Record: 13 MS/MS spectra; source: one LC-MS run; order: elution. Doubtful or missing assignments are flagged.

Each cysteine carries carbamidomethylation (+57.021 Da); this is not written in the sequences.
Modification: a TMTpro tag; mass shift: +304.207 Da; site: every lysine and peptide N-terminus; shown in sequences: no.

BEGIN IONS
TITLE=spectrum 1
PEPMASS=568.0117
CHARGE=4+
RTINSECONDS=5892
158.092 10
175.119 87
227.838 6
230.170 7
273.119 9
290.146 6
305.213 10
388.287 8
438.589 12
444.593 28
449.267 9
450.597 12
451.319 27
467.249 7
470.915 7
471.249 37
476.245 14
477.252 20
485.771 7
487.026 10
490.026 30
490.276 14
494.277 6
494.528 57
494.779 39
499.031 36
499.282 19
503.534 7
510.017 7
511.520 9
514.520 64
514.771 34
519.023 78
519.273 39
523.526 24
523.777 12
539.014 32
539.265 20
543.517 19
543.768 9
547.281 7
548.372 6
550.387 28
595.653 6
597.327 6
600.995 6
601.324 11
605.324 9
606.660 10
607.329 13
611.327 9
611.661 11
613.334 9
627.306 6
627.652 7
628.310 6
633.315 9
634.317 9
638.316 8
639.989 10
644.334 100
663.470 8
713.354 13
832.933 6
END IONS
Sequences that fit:
#1 GSSS(+79.97)RS(+79.97)KS(+79.97)PASVDR	tentative
#2 GSS(+79.97)SRS(+79.97)KS(+79.97)PASVDR	doubtful
#3 GSS(+79.97)S(+79.97)RSKS(+79.97)PASVDR	doubtful
The site of the modification is ambiguous.
Taxon: Homo sapiens
Peak annotations under the best match:
m/z 158.092: y1-NH3
m/z 175.119: y1
m/z 273.119: y2-NH3
m/z 290.146: y2
m/z 305.213: tag ion
m/z 449.267: b2
m/z 476.245: y4
m/z 543.517: precursor-H3PO4++++
m/z 543.768: precursor-H3PO4++++ isotope
m/z 547.281: y5
m/z 605.324: b4-H3PO4
m/z 627.306: y6-NH3
m/z 644.334: y6
m/z 713.354: y7-H3PO4

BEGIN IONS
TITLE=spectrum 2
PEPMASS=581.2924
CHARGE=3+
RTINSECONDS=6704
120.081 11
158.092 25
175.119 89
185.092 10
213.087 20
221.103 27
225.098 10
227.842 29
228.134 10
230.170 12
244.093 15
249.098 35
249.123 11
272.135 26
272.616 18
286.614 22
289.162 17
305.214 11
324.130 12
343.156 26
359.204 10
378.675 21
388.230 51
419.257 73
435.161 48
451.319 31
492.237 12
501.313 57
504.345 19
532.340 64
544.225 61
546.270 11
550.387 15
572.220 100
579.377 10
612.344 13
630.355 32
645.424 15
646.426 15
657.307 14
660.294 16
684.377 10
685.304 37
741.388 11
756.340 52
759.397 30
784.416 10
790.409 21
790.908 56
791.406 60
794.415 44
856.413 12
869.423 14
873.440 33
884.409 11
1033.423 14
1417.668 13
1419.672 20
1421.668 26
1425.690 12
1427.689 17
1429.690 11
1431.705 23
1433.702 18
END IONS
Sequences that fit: unassigned

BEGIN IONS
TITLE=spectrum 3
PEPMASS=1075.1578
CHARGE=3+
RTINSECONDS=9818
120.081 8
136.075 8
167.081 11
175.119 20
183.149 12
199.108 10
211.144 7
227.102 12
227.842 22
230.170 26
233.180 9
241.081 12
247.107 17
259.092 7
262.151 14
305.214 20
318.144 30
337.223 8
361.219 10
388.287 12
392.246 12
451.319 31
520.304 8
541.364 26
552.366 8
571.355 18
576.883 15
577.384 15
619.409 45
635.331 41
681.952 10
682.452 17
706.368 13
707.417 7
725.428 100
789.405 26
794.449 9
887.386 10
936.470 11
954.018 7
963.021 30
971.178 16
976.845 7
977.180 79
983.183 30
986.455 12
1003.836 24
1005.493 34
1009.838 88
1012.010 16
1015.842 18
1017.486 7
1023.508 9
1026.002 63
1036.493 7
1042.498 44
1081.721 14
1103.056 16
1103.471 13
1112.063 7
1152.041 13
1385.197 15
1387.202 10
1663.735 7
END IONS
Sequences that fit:
#1 SQDAT(+79.97)FS(+79.97)PGSEQAEKS(+79.97)PGPIVSR	fairly confident
Taxon: Homo sapiens | Residues whose order the peaks leave open: F6-S7, P8-S16, P17-G18, P19-I20
Peak annotations:
m/z 120.081: F immonium
m/z 175.119: y1
m/z 262.151: y2
m/z 305.214: tag ion
m/z 361.219: y3
m/z 392.246: b1
m/z 520.304: b2
m/z 571.355: y5
m/z 635.331: b3
m/z 706.368: b4
m/z 707.417: y7-H2O
m/z 725.428: y7
m/z 789.405: b5-H3PO4
m/z 794.449: y8-H3PO4
m/z 887.386: b5
m/z 936.470: b6-H3PO4
m/z 963.021: y16-H3PO4++
m/z 1012.010: y16++
m/z 1042.498: precursor-H3PO4+++
m/z 1103.471: b7-H3PO4

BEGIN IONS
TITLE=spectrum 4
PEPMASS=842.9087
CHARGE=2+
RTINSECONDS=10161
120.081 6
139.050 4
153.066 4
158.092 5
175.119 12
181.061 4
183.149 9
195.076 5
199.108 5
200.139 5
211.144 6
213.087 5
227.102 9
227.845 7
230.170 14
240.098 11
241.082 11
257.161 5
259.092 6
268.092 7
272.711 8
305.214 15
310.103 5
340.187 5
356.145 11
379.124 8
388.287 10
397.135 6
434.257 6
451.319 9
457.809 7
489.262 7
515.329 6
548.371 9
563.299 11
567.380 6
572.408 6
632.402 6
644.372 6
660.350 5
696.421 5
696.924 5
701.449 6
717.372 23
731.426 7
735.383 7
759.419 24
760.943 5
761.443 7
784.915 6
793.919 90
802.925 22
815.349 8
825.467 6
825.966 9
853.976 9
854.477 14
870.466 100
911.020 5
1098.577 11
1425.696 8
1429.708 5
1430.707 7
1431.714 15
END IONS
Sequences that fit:
#1 S(+79.97)DLDPEELAGVR	leaning
Peak annotations:
m/z 158.092: y1-NH3
m/z 175.119: y1
m/z 257.161: y2-NH3
m/z 305.214: tag ion
m/z 356.145: internal PEE
m/z 489.262: b2-H3PO4
m/z 515.329: y5
m/z 644.372: y6
m/z 717.372: b4-H3PO4
m/z 793.919: precursor-H3PO4++
m/z 815.349: b4
m/z 870.466: y8
m/z 1098.577: y10

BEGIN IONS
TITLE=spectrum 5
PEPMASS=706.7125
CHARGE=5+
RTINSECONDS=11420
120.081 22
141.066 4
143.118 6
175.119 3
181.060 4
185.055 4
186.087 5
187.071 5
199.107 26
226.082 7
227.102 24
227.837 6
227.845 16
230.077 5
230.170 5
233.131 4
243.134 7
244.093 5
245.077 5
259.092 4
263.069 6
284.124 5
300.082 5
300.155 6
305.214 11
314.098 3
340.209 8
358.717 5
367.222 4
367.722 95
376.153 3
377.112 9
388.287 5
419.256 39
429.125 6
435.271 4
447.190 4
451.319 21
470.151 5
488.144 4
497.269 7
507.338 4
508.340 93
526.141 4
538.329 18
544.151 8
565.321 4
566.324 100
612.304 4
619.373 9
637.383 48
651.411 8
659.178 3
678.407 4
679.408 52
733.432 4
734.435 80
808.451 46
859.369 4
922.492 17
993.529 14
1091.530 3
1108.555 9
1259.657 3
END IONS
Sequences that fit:
#1 NFLENADDS(+79.97)DEDEENDM(+15.99)IEGIPEGK	fairly confident
Taxon: Homo sapiens | Residues whose order the peaks leave open: D8-I21
Peak annotations:
m/z 120.081: F immonium
m/z 186.087: internal NA
m/z 187.071: internal AD
m/z 199.107: internal PE-CO
m/z 226.082: internal EN-H2O
m/z 227.102: internal PE
m/z 230.077: internal ND
m/z 243.134: internal LE
m/z 244.093: internal EN
m/z 245.077: internal DE
m/z 259.092: internal EE
m/z 263.069: internal DM(+15.99)
m/z 284.124: internal PEG
m/z 300.155: internal IEG
m/z 305.214: tag ion
m/z 358.717: y4-H2O++
m/z 367.722: y4++
m/z 376.153: internal DM(+15.99)I
m/z 377.112: internal NDM(+15.99)
m/z 419.256: b1
m/z 447.190: internal M(+15.99)IEG
m/z 451.319: y1
m/z 508.340: y2
m/z 538.329: a2
m/z 565.321: y8-NH3++
m/z 566.324: b2
m/z 619.373: y3-H2O
m/z 637.383: y3
m/z 651.411: a3
m/z 679.408: b3
m/z 734.435: y4
m/z 808.451: b4
m/z 922.492: b5
m/z 993.529: b6
m/z 1091.530: b7-NH3
m/z 1108.555: b7

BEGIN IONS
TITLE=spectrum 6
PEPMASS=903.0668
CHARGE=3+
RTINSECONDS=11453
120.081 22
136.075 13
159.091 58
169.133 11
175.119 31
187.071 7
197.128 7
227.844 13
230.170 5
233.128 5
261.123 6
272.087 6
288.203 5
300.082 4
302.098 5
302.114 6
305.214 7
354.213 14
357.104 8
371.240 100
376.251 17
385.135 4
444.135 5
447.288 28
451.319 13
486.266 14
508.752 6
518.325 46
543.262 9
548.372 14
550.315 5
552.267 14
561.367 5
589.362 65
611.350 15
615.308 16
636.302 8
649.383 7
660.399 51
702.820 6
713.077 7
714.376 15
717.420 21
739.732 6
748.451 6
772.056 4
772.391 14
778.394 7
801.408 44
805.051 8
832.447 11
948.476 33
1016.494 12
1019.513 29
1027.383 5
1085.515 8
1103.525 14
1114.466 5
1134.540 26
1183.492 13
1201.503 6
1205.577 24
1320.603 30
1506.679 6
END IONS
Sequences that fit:
#1 AAAAAGDS(+79.97)DSWDADAFSVEDPVR	confident
Taxon: Homo sapiens | Residues whose order the peaks leave open: S8-D9, P21-V22
Peak annotations:
m/z 120.081: F immonium
m/z 159.091: W immonium
m/z 169.133: internal PV-CO
m/z 175.119: y1
m/z 187.071: internal DA
m/z 197.128: internal PV
m/z 302.098: internal DAD
m/z 302.114: internal WD
m/z 305.214: tag ion
m/z 354.213: y3-NH3
m/z 371.240: y3
m/z 376.251: b1
m/z 447.288: b2
m/z 486.266: y4
m/z 518.325: b3
m/z 561.367: a4
m/z 589.362: b4
m/z 615.308: y5
m/z 660.399: b5
m/z 714.376: y6
m/z 717.420: b6
m/z 801.408: y7
m/z 832.447: b7
m/z 948.476: y8
m/z 1016.494: b9-H3PO4
m/z 1019.513: y9
m/z 1103.525: b10-H3PO4
m/z 1114.466: b9
m/z 1134.540: y10
m/z 1183.492: b10-H2O
m/z 1201.503: b10
m/z 1205.577: y11
m/z 1320.603: y12
m/z 1506.679: y13

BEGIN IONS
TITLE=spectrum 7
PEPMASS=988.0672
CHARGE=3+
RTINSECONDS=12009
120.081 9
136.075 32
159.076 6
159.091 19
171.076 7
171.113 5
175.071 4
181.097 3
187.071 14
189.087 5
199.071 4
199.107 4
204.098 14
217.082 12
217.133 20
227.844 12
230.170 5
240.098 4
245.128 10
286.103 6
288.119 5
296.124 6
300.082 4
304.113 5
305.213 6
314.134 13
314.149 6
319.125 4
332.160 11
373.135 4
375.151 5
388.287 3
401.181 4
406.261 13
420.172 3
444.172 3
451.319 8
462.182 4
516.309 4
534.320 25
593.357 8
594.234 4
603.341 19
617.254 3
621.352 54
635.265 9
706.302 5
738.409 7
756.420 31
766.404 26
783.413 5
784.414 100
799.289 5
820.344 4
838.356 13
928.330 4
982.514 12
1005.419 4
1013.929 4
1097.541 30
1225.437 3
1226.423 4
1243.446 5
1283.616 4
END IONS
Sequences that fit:
#1 TQSYPTDWSDDES(+79.97)NNPFSSTDAN	tentative
#2 TQSYPTDWS(+79.97)DDESNNPFSSTDAN	tentative
The site of the modification is ambiguous.
Taxon: Homo sapiens
Peak annotations under the best match:
m/z 120.081: F immonium
m/z 136.075: Y immonium
m/z 159.091: W immonium
m/z 171.076: internal ST-H2O
m/z 171.113: internal PT-CO
m/z 175.071: internal SS
m/z 181.097: internal PT-H2O
m/z 187.071: y2-NH3
m/z 189.087: internal ST
m/z 199.071: internal TD-H2O
m/z 199.107: internal PT
m/z 204.098: y2
m/z 217.082: internal TD
m/z 217.133: internal PF-CO
m/z 245.128: internal PF
m/z 286.103: internal STD-H2O
m/z 288.119: internal TDA
m/z 296.124: internal PTD-H2O
m/z 304.113: internal STD
m/z 305.213: tag ion
m/z 314.134: internal PTD
m/z 314.149: internal PFS-H2O
m/z 319.125: y3
m/z 332.160: internal PFS
m/z 375.151: internal STDA
m/z 406.261: b1
m/z 420.172: y4
m/z 516.309: b2-H2O
m/z 534.320: b2
m/z 593.357: a3
m/z 594.234: y6
m/z 603.341: b3-H2O
m/z 621.352: b3
m/z 635.265: internal PFSSTD
m/z 756.420: a4
m/z 766.404: b4-H2O
m/z 784.414: b4
m/z 820.344: y8-H2O
m/z 838.356: y8
m/z 982.514: b6
m/z 1097.541: b7
m/z 1283.616: b8

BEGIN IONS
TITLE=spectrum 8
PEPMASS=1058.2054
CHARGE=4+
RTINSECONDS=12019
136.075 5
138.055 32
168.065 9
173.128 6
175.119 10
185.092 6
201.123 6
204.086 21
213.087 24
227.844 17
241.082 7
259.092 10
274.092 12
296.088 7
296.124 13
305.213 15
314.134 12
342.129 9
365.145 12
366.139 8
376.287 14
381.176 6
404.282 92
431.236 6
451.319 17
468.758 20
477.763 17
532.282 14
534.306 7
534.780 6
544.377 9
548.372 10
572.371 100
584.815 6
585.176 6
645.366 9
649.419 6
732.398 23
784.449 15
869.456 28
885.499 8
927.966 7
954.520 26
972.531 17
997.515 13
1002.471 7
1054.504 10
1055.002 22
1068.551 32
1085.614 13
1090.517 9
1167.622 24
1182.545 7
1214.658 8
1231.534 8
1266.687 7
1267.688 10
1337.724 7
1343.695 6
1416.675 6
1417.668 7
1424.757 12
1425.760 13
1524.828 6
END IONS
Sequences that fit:
#1 VPAPDTSIEETES(+79.97)DAS(+79.97)S(+79.97)DSEDVSAVVAQHSLTQQR	doubtful
#2 VPAPDTSIEET(+79.97)ES(+79.97)DAS(+79.97)SDSEDVSAVVAQHSLTQQR	doubtful
#3 VPAPDTSIEET(+79.97)ES(+79.97)DASS(+79.97)DSEDVSAVVAQHSLTQQR	doubtful
#4 VPAPDTSIEET(+79.97)ESDAS(+79.97)S(+79.97)DSEDVSAVVAQHSLTQQR	doubtful
The site of the modification is ambiguous.
Taxon: Homo sapiens
Peak annotations under the best match:
m/z 173.128: internal SI-CO
m/z 175.119: y1
m/z 185.092: internal PD-CO
m/z 201.123: internal SI
m/z 213.087: internal PD
m/z 241.082: internal EE-H2O
m/z 259.092: internal EE
m/z 296.124: internal PDT-H2O
m/z 305.213: tag ion
m/z 314.134: internal PDT
m/z 376.287: a1
m/z 381.176: internal PAPD
m/z 404.282: b1
m/z 431.236: y3
m/z 532.282: y4
m/z 534.780: y9++
m/z 544.377: a3
m/z 572.371: b3
m/z 645.366: y5
m/z 732.398: y6
m/z 784.449: b5
m/z 869.456: y7
m/z 885.499: b6
m/z 927.966: y17++
m/z 954.520: b7-H2O
m/z 972.531: b7
m/z 997.515: y8
m/z 1068.551: y9
m/z 1085.614: b8
m/z 1167.622: y10
m/z 1214.658: b9
m/z 1266.687: y11
m/z 1267.688: y11 isotope
m/z 1337.724: y12
m/z 1343.695: b10
m/z 1424.757: y13
m/z 1425.760: y13 isotope

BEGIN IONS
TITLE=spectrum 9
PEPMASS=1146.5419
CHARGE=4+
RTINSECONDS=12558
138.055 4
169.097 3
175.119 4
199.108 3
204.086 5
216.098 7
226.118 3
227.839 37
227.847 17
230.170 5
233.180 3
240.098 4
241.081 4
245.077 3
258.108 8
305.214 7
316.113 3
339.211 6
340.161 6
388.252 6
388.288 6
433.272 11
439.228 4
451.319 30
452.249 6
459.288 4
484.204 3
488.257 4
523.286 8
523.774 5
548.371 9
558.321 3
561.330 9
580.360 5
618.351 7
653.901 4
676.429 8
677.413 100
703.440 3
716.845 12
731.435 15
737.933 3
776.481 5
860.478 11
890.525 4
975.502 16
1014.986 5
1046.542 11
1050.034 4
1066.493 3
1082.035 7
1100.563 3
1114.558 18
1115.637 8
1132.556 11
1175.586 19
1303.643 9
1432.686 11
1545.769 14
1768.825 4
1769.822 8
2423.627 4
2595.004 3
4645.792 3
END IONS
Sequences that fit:
#1 QQGLEDAEQELLS(+79.97)DDASSVSQIQSQTQS(+79.97)PQNVPEK with an M+1 precursor	doubtful
#2 QQGLEDAEQELLSDDASSVS(+79.97)QIQSQTQS(+79.97)PQNVPEK with an M+1 precursor	doubtful
#3 QQGLEDAEQELLS(+79.97)DDASS(+79.97)VSQIQSQTQSPQNVPEK with an M+1 precursor	doubtful
#4 QQGLEDAEQELLS(+79.97)DDAS(+79.97)SVSQIQSQTQSPQNVPEK with an M+1 precursor	doubtful
The site of the modification is ambiguous.
Peak annotations under the best match:
m/z 216.098: internal SQ
m/z 226.118: internal PQ
m/z 240.098: internal EQ-H2O
m/z 245.077: internal ED
m/z 258.108: internal EQ
m/z 305.214: tag ion
m/z 316.113: internal EDA
m/z 339.211: y3++
m/z 340.161: internal PQN
m/z 433.272: b1
m/z 439.228: internal PQNV
m/z 451.319: y1
m/z 558.321: y7++
m/z 561.330: b2
m/z 580.360: y2
m/z 618.351: b3
m/z 677.413: y3
m/z 703.440: a4
m/z 731.435: b4
m/z 776.481: y4
m/z 860.478: b5
m/z 890.525: y5
m/z 975.502: b6
m/z 1046.542: b7
m/z 1115.637: y7
m/z 1132.556: y17-H2O++
m/z 1175.586: b8
m/z 1303.643: b9
m/z 1432.686: b10
m/z 1545.769: b11

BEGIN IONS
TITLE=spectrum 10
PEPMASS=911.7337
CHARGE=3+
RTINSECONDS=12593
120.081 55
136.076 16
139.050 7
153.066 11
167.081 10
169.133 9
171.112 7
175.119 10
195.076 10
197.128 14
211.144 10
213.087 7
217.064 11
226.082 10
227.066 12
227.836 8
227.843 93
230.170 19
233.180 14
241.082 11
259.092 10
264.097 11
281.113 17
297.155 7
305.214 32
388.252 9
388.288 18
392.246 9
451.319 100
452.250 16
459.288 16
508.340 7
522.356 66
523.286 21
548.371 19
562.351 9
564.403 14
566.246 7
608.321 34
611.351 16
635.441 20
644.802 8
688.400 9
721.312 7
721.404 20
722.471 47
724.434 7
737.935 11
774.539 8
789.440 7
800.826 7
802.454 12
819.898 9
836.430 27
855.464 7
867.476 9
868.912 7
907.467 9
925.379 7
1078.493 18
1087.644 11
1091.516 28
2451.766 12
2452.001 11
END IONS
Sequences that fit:
#1 SSELDAS(+79.97)DSS(+79.97)S(+79.97)SSNLSLAK	doubtful
#2 SSELDAS(+79.97)DSSSS(+79.97)S(+79.97)NLSLAK	doubtful
#3 SSELDAS(+79.97)DSSS(+79.97)S(+79.97)SNLSLAK	doubtful
#4 SSELDAS(+79.97)DS(+79.97)S(+79.97)SSSNLSLAK	doubtful
The site of the modification is ambiguous.
Peak annotations under the best match:
m/z 305.214: tag ion
m/z 392.246: b1
m/z 451.319: y1
m/z 522.356: y2
m/z 608.321: b3
m/z 635.441: y3
m/z 721.404: b4
m/z 722.471: y4
m/z 836.430: b5
m/z 907.467: b6
m/z 1091.516: b8-H3PO4

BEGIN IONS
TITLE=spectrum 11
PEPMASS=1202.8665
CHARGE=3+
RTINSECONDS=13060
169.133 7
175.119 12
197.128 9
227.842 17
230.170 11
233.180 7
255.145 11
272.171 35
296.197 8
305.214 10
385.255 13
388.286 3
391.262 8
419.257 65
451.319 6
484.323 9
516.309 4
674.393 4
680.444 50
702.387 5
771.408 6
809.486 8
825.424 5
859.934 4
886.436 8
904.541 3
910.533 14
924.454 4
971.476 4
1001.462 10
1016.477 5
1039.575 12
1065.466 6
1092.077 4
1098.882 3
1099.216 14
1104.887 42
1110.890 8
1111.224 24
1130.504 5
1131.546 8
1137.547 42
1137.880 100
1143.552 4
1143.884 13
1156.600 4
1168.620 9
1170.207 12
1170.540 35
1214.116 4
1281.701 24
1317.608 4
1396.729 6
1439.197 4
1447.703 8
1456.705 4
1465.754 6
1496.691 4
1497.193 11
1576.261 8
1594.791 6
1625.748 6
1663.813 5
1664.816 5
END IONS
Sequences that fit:
#1 NPWS(+79.97)DDESKS(+79.97)ES(+79.97)DLEETEPVVIPR	fairly confident
#2 NPWS(+79.97)DDES(+79.97)KSES(+79.97)DLEETEPVVIPR	doubtful
The site of the modification is ambiguous.
Taxon: Homo sapiens | Residues whose order the peaks leave open: S4-S12, P19-V20
Peak annotations under the best match:
m/z 169.133: internal PV-CO
m/z 175.119: y1
m/z 197.128: internal PV
m/z 255.145: y2-NH3
m/z 272.171: y2
m/z 296.197: internal PVV
m/z 305.214: tag ion
m/z 385.255: y3
m/z 391.262: a1
m/z 419.257: b1
m/z 484.323: y4
m/z 516.309: b2
m/z 674.393: a3
m/z 680.444: y6
m/z 702.387: b3
m/z 771.408: b4-H3PO4
m/z 809.486: y7
m/z 825.424: b9-H3PO4++
m/z 886.436: b5-H3PO4
m/z 910.533: y8
m/z 1001.462: b6-H3PO4
m/z 1039.575: y9
m/z 1130.504: b7-H3PO4
m/z 1168.620: y10
m/z 1170.207: precursor-H3PO4+++
m/z 1170.540: precursor-H3PO4+++ isotope
m/z 1281.701: y11
m/z 1396.729: y12
m/z 1465.754: y13-H3PO4
m/z 1594.791: y14-H3PO4

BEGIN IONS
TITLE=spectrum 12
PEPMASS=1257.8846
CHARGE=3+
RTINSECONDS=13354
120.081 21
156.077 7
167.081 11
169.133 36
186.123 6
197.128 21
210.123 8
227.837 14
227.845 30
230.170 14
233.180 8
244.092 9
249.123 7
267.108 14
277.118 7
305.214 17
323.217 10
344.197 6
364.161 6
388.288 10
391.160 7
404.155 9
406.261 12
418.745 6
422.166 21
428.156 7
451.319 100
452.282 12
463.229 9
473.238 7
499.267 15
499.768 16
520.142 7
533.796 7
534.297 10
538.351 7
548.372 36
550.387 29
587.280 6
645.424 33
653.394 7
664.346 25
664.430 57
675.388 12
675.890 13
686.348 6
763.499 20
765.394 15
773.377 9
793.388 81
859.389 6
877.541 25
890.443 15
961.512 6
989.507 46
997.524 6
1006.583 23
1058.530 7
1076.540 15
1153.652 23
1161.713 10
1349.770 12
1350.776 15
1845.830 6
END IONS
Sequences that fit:
#1 TEEEPVSGS(+79.97)S(+79.97)GS(+79.97)WDQSSQPVFENVNVK	doubtful
#2 TEEEPVSGS(+79.97)S(+79.97)GSWDQS(+79.97)SQPVFENVNVK	doubtful
#3 TEEEPVSGS(+79.97)SGS(+79.97)WDQS(+79.97)SQPVFENVNVK	doubtful
#4 TEEEPVSGS(+79.97)SGSWDQS(+79.97)S(+79.97)QPVFENVNVK	doubtful
The site of the modification is ambiguous.
Peak annotations under the best match:
m/z 120.081: F immonium
m/z 169.133: internal PV-CO
m/z 197.128: internal PV
m/z 244.092: internal DQ
m/z 249.123: internal FE-CO
m/z 277.118: internal FE
m/z 305.214: tag ion
m/z 344.197: internal PVF
m/z 391.160: internal FEN
m/z 406.261: b1
m/z 451.319: y1
m/z 473.238: internal PVFE
m/z 550.387: y2
m/z 587.280: internal PVFEN
m/z 664.346: b3
m/z 664.430: y3
m/z 675.388: y9++
m/z 675.890: y9++ isotope
m/z 686.348: internal PVFENV
m/z 763.499: y4
m/z 765.394: a4
m/z 793.388: b4
m/z 877.541: y5
m/z 890.443: b5
m/z 961.512: a6
m/z 989.507: b6
m/z 1006.583: y6
m/z 1058.530: b7-H2O
m/z 1076.540: b7
m/z 1153.652: y7
m/z 1349.770: y9
m/z 1350.776: y9 isotope

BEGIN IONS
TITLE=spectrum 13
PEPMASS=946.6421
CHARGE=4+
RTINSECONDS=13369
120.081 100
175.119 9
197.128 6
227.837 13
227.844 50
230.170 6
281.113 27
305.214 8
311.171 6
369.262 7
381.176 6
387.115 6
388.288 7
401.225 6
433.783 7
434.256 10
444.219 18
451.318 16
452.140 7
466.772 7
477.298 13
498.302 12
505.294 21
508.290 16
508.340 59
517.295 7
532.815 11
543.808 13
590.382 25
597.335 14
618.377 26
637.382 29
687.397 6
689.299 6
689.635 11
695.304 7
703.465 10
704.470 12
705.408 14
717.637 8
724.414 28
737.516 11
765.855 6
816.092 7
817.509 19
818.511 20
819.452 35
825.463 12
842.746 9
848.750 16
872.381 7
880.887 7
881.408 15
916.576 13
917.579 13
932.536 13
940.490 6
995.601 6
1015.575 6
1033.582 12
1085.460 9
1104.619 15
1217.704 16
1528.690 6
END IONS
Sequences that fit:
#1 EALSNLTALTS(+79.97)DSDTDS(+79.97)SS(+79.97)DSDSDTSEGK	doubtful
#2 EALSNLTALTS(+79.97)DSDTDSS(+79.97)S(+79.97)DSDSDTSEGK	doubtful
#3 EALSNLTALTS(+79.97)DS(+79.97)DTDSSS(+79.97)DSDSDTSEGK	doubtful
#4 EALSNLTALTS(+79.97)DSDTDSSS(+79.97)DS(+79.97)DSDTSEGK	doubtful
The site of the modification is ambiguous.
Peak annotations under the best match:
m/z 305.214: tag ion
m/z 434.256: b1
m/z 451.318: y1
m/z 477.298: a2
m/z 505.294: b2
m/z 508.340: y2
m/z 590.382: a3
m/z 618.377: b3
m/z 637.382: y3
m/z 687.397: b4-H2O
m/z 705.408: b4
m/z 724.414: y4
m/z 819.452: b5
m/z 825.463: y5
m/z 932.536: b6
m/z 940.490: y6
m/z 1015.575: b7-H2O
m/z 1033.582: b7
m/z 1104.619: b8
m/z 1217.704: b9

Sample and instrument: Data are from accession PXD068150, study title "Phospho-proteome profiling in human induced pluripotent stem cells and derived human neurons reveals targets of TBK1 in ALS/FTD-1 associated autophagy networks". The biological source of the sample is Homo sapiens. Sample details: method: TMTpro 18-plex, Orbitrap HCD MS2. The proteins underwent trypsin digestion. Fragmentation by HCD.